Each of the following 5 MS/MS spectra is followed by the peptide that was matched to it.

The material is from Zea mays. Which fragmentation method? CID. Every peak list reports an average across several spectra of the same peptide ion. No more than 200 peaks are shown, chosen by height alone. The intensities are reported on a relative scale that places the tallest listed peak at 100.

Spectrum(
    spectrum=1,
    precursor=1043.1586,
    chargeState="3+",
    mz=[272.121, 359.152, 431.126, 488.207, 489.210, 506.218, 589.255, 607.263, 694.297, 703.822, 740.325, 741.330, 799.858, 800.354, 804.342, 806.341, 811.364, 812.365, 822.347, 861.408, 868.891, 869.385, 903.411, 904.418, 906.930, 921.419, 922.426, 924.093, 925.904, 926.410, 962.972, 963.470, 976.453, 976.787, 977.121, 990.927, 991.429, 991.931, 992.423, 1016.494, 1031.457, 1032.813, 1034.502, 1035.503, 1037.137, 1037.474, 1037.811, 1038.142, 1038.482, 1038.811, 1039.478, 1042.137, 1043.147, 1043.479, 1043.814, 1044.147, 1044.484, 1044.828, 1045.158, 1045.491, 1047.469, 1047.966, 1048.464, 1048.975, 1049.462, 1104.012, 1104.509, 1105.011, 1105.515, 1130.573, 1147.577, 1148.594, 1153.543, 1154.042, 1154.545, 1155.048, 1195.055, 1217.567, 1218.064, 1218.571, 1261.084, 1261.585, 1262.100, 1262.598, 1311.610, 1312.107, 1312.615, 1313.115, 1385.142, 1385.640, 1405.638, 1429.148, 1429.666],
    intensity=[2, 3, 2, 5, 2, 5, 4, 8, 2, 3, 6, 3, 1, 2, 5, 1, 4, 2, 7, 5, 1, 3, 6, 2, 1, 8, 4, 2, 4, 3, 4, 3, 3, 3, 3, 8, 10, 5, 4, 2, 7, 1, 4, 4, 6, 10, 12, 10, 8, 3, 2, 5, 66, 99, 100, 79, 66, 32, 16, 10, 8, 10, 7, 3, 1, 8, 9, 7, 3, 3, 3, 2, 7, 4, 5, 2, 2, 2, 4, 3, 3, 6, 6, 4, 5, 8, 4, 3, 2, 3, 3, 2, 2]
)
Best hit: EAASFTSQVIIMNHPGQIGN[+0.9840]GYAPVLDC[+57.0215]H (confidence 85%) or EAASFTSQVIIMNHPGQ[+0.9840]IGNGYAPVLDC[+57.0215]H (confidence 10%)
Positional isomers that this scan does not fully resolve.
Monoisotopic mass: 3126.4539 Da
Intensity explained: 78%
Protein: Elongation factor 1-alpha (EF1A, Q41803)
Assignments for the leading candidate: 1043.81 -> parent³⁺ iso2, 1043.48 -> parent³⁺ iso1, 1044.15 -> parent³⁺ iso3, 1043.15 -> parent³⁺, 1037.81 -> parent-H2O³⁺ iso2, 1047.97 -> y19²⁺ iso1, 1037.47 -> parent-H2O³⁺ iso1, 991.43 -> y18²⁺ iso1, 1038.14 -> parent-H2O³⁺ iso3, 1104.51 -> y20²⁺ iso1, 1312.11 -> y24²⁺ iso1, 921.42 -> b9, 990.93 -> y18²⁺, 1104.01 -> y20²⁺, 1047.47 -> y19²⁺, 607.26 -> b6, 1105.01 -> y20²⁺ iso2, 822.35 -> b8, 1153.54 -> y21²⁺, 1048.46 -> y19²⁺ iso2, 1031.46 -> y9, 740.33 -> y6, 1261.59 -> b12-NH3, 1037.14 -> parent-H2O³⁺, 903.41 -> b9-H2O, 1311.61 -> y24²⁺, 804.34 -> b8-H2O, 506.22 -> b5, 1154.55 -> y21²⁺ iso2, 991.93 -> y18²⁺ iso2, 488.21 -> b5-H2O, 1034.50 -> b10, 1035.50 -> b10 iso1, 811.36 -> y7, 1154.04 -> y21²⁺ iso1, 589.26 -> b6-H2O, 1218.06 -> y22²⁺ iso1, 962.97 -> b18²⁺, 922.43 -> b9 iso1, 1262.60 -> b12-NH3 iso1, 992.42 -> y18²⁺ iso3, 1312.62 -> y24²⁺ iso2, 977.12 -> y27³⁺ iso2, 1147.58 -> b11, 1313.12 -> y24²⁺ iso3, 1218.57 -> y22²⁺ iso2, 1385.64 -> y25²⁺ iso1, 976.79 -> y27³⁺ iso1, 963.47 -> b18²⁺ iso1, 359.15 -> b4, 741.33 -> y6 iso1, 1048.98 -> y19²⁺ iso3, 1261.08 -> y23²⁺, 1105.52 -> y20²⁺ iso3, 976.45 -> y27³⁺, 1130.57 -> b11-NH3, 489.21 -> b5-H2O iso1, 1148.59 -> b11 iso1, 904.42 -> b9-H2O iso1, 1155.05 -> y21²⁺ iso3, 272.12 -> b3, 1385.14 -> y25²⁺, 812.37 -> y7 iso1, 1016.49 -> b10-H2O, 431.13 -> y3, 1217.57 -> y22²⁺, 800.35 -> y15²⁺ iso1, 694.30 -> b7, 799.86 -> y15²⁺

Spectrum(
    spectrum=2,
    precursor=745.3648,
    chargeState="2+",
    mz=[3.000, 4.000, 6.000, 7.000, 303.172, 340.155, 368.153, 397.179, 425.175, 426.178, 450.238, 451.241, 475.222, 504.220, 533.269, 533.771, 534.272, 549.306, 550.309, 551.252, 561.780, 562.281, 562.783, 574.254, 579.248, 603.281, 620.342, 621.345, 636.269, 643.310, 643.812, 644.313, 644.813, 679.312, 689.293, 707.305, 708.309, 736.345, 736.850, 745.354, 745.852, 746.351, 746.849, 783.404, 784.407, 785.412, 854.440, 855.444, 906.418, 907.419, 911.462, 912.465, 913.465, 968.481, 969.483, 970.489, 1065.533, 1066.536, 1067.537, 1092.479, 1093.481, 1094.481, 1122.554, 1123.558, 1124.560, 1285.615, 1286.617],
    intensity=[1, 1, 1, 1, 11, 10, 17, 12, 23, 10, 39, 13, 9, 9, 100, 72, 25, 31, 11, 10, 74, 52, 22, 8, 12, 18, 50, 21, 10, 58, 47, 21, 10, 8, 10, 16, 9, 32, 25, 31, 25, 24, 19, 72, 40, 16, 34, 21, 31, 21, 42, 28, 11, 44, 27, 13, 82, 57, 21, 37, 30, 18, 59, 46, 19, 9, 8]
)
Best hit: GFYGPGGAYAVFAGR (confidence 99%)
Monoisotopic mass: 1488.7150 Da
Intensity explained: 90%
Assignments: 533.27 -> y11²⁺, 1065.53 -> y11, 561.78 -> y12²⁺, 783.40 -> y7, 533.77 -> y11²⁺ iso1, 1122.55 -> y12, 643.31 -> y13²⁺, 1066.54 -> y11 iso1, 562.28 -> y12²⁺ iso1, 620.34 -> y6, 643.81 -> y13²⁺ iso1, 1123.56 -> y12 iso1, 968.48 -> y10, 911.46 -> y9, 784.41 -> y7 iso1, 450.24 -> y4, 854.44 -> y8, 736.35 -> parent-H2O²⁺, 549.31 -> y5, 745.35 -> parent²⁺, 912.47 -> y9 iso1, 969.48 -> y10 iso1, 534.27 -> y11²⁺ iso2, 745.85 -> parent²⁺ iso1, 736.85 -> parent-H2O²⁺ iso1, 746.35 -> parent²⁺ iso2, 425.18 -> b4, 562.78 -> y12²⁺ iso2, 621.35 -> y6 iso1, 644.31 -> y13²⁺ iso2, 855.44 -> y8 iso1, 1067.54 -> y11 iso2, 1124.56 -> y12 iso2, 746.85 -> parent²⁺ iso3, 368.15 -> b3, 707.31 -> b8, 785.41 -> y7 iso2, 451.24 -> y4 iso1, 970.49 -> y10 iso2, 397.18 -> a4, 579.25 -> b6, 550.31 -> y5 iso1, 913.47 -> y9 iso2, 303.17 -> y3, 636.27 -> b7, 426.18 -> b4 iso1, 551.25 -> a6, 689.29 -> b8-H2O, 644.81 -> y13²⁺ iso3, 708.31 -> b8 iso1, 504.22 -> b5-H2O, 1285.62 -> y13, 679.31 -> a8, 1286.62 -> y13 iso1

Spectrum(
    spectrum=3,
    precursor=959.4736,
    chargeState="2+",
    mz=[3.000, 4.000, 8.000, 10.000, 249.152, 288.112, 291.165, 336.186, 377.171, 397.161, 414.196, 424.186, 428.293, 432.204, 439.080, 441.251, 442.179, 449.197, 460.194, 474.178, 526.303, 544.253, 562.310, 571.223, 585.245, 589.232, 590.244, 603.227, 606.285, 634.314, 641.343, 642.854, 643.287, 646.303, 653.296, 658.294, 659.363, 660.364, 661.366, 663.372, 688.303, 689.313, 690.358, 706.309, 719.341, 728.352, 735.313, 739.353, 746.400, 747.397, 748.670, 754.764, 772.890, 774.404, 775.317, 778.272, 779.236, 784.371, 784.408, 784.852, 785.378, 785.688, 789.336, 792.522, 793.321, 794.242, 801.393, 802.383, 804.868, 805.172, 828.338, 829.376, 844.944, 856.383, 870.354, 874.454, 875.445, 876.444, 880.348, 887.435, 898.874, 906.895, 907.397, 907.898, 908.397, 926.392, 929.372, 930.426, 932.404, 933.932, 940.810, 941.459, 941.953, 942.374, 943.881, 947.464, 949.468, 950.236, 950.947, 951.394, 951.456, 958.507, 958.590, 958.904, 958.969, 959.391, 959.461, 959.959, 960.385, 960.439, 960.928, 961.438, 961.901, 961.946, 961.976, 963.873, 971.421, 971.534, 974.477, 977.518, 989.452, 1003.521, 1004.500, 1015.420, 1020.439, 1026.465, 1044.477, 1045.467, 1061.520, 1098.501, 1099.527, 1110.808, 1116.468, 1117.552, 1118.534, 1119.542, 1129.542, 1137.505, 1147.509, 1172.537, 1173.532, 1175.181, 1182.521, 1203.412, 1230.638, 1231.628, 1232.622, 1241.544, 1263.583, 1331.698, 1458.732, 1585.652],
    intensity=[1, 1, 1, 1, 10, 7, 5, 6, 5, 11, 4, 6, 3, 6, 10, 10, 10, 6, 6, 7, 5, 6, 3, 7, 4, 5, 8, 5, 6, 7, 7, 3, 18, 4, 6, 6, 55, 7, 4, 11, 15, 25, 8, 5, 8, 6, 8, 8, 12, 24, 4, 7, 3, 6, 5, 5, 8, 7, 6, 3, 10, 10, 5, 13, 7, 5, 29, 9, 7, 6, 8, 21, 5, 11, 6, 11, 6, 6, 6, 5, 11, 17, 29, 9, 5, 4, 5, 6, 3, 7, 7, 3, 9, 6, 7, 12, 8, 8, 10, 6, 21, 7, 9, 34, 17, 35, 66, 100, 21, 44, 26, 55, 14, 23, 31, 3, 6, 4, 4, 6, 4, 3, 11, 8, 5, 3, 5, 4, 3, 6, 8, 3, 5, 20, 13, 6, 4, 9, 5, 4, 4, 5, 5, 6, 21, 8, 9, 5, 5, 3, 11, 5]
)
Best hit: GSSVEEVINEQSPSTVQK (confidence 90%)
Monoisotopic mass: 1916.9327 Da
Intensity explained: 32%
Assignments: 959.96 -> parent²⁺ iso1, 959.46 -> parent²⁺, 659.36 -> y6, 801.39 -> b8, 1230.64 -> y11, 951.46 -> parent-NH3²⁺ iso1, 1117.55 -> y10, 688.30 -> b7, 746.40 -> y7, 1458.73 -> y13, 874.45 -> y8, 442.18 -> b5-H2O, 785.38 -> y14-H2O²⁺, 950.95 -> parent-NH3²⁺, 1232.62 -> y11 iso2, 1099.53 -> y10-H2O, 1231.63 -> y11 iso1, 641.34 -> y6-H2O, 571.22 -> b6-H2O, 660.36 -> y6 iso1, 432.20 -> a5, 460.19 -> b5, 875.45 -> y8 iso1, 589.23 -> b6, 887.44 -> y16²⁺, 1241.54 -> b12-H2O, 1044.48 -> b10, 1172.54 -> b11, 1173.53 -> b11 iso1, 661.37 -> y6 iso2, 1045.47 -> b10 iso1, 562.31 -> y5, 1026.47 -> b10-H2O

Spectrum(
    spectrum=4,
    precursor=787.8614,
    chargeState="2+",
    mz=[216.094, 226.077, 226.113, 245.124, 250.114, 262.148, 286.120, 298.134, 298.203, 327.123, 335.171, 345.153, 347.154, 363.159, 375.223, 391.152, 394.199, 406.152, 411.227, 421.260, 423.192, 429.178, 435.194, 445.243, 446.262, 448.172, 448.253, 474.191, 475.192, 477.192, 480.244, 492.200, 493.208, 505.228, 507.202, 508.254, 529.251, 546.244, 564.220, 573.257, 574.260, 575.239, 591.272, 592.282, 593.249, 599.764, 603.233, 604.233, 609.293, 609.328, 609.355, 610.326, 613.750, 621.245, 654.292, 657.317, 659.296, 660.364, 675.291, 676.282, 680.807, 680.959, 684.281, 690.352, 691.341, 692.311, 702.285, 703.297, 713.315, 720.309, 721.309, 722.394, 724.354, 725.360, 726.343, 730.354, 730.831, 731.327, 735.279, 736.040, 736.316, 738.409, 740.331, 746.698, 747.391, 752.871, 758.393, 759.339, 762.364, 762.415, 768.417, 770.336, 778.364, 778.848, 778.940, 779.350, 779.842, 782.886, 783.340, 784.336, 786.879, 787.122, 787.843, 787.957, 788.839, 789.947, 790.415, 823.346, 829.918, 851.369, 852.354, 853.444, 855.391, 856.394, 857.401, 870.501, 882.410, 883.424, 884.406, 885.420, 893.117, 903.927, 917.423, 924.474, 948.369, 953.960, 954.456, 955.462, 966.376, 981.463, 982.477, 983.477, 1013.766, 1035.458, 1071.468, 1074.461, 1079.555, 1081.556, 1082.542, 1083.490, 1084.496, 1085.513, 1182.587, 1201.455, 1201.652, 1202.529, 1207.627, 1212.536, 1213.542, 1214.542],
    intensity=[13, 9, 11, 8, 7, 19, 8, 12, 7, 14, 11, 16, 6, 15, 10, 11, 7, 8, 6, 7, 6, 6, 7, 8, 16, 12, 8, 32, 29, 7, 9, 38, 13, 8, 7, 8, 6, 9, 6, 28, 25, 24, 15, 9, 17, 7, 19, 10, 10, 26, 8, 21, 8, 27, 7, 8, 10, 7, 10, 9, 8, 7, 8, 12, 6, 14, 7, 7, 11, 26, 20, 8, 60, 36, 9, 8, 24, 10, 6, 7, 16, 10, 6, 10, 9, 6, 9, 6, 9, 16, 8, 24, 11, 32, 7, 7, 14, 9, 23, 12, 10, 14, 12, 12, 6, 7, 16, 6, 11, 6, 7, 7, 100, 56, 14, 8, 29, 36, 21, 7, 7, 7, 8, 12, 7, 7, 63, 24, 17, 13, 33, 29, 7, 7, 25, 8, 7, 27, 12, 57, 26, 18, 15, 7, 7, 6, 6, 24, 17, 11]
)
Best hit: GGTFEEVMDYAISR (confidence 99%)
Monoisotopic mass: 1573.7083 Da
Intensity explained: 47%
Assignments: 855.39 -> y7, 954.46 -> y8, 724.35 -> y6, 1083.49 -> y9, 856.39 -> y7 iso1, 492.20 -> b5, 725.36 -> y6 iso1, 474.19 -> b5-H2O, 778.85 -> parent-H2O²⁺, 621.25 -> b6, 1084.50 -> y9 iso1, 720.31 -> b7, 609.33 -> y5, 730.83 -> y12²⁺, 1212.54 -> y10, 955.46 -> y8 iso1, 610.33 -> y5 iso1, 721.31 -> b7 iso1, 262.15 -> y2, 603.23 -> b6-H2O, 1085.51 -> y9 iso2, 1213.54 -> y10 iso1, 593.25 -> a6, 966.38 -> b9, 446.26 -> y4, 345.15 -> b4-H2O, 363.16 -> b4, 692.31 -> a7, 857.40 -> y7 iso2, 216.09 -> b3, 493.21 -> b5 iso1, 787.84 -> parent²⁺, 1214.54 -> y10 iso2, 335.17 -> a4, 375.22 -> y3, 604.23 -> b6-H2O iso1, 731.33 -> y12²⁺ iso1, 406.15 -> int. FEE, 245.12 -> y2-NH3, 505.23 -> int. FEEV, 507.20 -> int. TFEE, 779.35 -> parent-H2O²⁺ iso1, 702.29 -> b7-H2O, 948.37 -> b9-H2O, 759.34 -> y13²⁺

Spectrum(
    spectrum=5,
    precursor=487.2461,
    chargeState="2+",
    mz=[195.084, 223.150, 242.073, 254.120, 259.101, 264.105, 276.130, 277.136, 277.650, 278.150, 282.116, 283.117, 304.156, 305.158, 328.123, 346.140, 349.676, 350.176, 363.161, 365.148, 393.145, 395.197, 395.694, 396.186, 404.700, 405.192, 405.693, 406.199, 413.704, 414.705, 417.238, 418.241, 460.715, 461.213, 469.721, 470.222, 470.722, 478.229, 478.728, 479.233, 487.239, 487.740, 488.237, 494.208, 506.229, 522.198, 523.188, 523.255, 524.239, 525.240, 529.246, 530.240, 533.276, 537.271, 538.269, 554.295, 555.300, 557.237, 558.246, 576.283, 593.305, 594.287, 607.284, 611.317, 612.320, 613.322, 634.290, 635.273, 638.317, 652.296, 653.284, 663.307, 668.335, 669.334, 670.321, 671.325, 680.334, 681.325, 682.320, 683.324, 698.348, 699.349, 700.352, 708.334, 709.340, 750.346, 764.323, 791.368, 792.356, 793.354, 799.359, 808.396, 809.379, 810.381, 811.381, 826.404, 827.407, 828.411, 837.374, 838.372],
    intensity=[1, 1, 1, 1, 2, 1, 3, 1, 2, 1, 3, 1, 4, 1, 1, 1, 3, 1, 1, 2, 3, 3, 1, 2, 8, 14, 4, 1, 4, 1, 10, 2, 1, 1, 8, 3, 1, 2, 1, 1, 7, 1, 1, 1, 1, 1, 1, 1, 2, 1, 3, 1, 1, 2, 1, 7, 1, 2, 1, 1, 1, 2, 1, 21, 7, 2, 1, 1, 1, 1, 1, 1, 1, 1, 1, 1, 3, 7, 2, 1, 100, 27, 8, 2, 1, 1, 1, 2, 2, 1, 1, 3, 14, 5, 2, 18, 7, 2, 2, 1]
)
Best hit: FQSGHIER (confidence 99%)
Monoisotopic mass: 972.4777 Da
Intensity explained: 86%
Assignments: 698.35 -> y6, 699.35 -> y6 iso1, 611.32 -> y5, 826.40 -> y7, 809.38 -> y7-NH3, 405.19 -> y7-NH3²⁺, 417.24 -> y3, 404.70 -> y7-H2O²⁺, 700.35 -> y6 iso2, 554.30 -> y4, 681.33 -> y6-NH3, 612.32 -> y5 iso1, 827.41 -> y7 iso1, 487.24 -> parent²⁺, 810.38 -> y7-NH3 iso1, 304.16 -> y2, 413.70 -> y7²⁺, 405.69 -> y7-NH3²⁺ iso1, 529.25 -> a5, 282.12 -> int. SGH, 680.33 -> y6-H2O, 276.13 -> b2, 808.40 -> y7-H2O, 395.20 -> int. SGHI, 349.68 -> y6²⁺, 259.10 -> b2-NH3, 828.41 -> y7 iso2, 811.38 -> y7-NH3 iso2, 613.32 -> y5 iso2, 537.27 -> y4-NH3, 682.32 -> y6-NH3 iso1, 277.65 -> y4²⁺, 418.24 -> y3 iso1, 557.24 -> b5, 594.29 -> y5-NH3, 478.23 -> parent-H2O²⁺, 799.36 -> b7, 305.16 -> y2 iso1, 555.30 -> y4 iso1, 363.16 -> b3, 487.74 -> parent²⁺ iso1, 683.32 -> y6-NH3 iso2, 406.20 -> y7-NH3²⁺ iso2, 283.12 -> int. SGH iso1, 479.23 -> parent-H2O²⁺ iso2, 278.15 -> y4²⁺ iso1, 670.32 -> b6, 488.24 -> parent²⁺ iso2, 478.73 -> parent-H2O²⁺ iso1, 264.11 -> int. SGH-H2O, 538.27 -> y4-NH3 iso1, 277.14 -> b2 iso1, 671.33 -> b6 iso1, 653.28 -> b6-NH3, 350.18 -> y6²⁺ iso1, 593.31 -> y5-H2O, 558.25 -> b5 iso1, 195.08 -> int. GH